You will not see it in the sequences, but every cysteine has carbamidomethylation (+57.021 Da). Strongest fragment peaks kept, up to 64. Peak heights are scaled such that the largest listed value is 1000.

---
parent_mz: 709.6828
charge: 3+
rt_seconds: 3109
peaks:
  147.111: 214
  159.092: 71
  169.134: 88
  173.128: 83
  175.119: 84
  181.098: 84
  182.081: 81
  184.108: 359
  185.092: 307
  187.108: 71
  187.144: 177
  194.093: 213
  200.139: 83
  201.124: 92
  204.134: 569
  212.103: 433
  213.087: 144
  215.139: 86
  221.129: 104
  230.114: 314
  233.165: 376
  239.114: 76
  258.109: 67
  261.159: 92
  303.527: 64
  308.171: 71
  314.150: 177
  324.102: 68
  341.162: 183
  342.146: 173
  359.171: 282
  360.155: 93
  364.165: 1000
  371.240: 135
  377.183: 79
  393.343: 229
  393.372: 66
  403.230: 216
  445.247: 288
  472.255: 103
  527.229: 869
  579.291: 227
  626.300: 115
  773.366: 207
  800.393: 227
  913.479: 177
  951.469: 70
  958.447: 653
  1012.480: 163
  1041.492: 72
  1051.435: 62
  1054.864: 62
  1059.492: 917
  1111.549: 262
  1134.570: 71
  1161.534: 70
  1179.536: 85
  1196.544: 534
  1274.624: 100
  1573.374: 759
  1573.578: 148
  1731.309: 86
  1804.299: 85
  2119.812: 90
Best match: QTFIAAEGLHTGQFVYCGK 0.99
PTMs: only the fixed ones
Molecular formula: C96H143N25O28S
Mass error: +0.5 ppm
Backbone bonds with an ion: 11 of 18
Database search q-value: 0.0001
Protein: Large ribosomal subunit protein uL2 (G4LY29)
Position in protein: 74-92
Protein's organism: Schistosoma mansoni
Residues whose order the peaks leave open: Q1-T2, I4-L9, G12-Q13
Fragment annotation:
mz,ion
364.165,y3
1059.492,y9
527.229,y4
958.447,y8
204.134,y2
1196.544,y10
212.103,b2-18
233.165,FI-28 internal
230.114,b2
359.171,b3-18
800.393,b8-18
147.111,y1
773.366,y6
913.479,b9-18
213.087,b2-17
626.300,y5
472.255,b4-18
360.155,b3-17
261.159,FI internal
1179.536,y10-17
377.183,b3
239.114,HT internal
1041.492,y9-18
308.171,GLH internal
187.108,y2-17
324.102,YC internal
258.109,AEG internal

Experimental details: The sample was sourced from Schistosoma mansoni. Sample details: material: esophageal fragment; time: adult, 45 days after mouse infection. Enzyme: trypsin.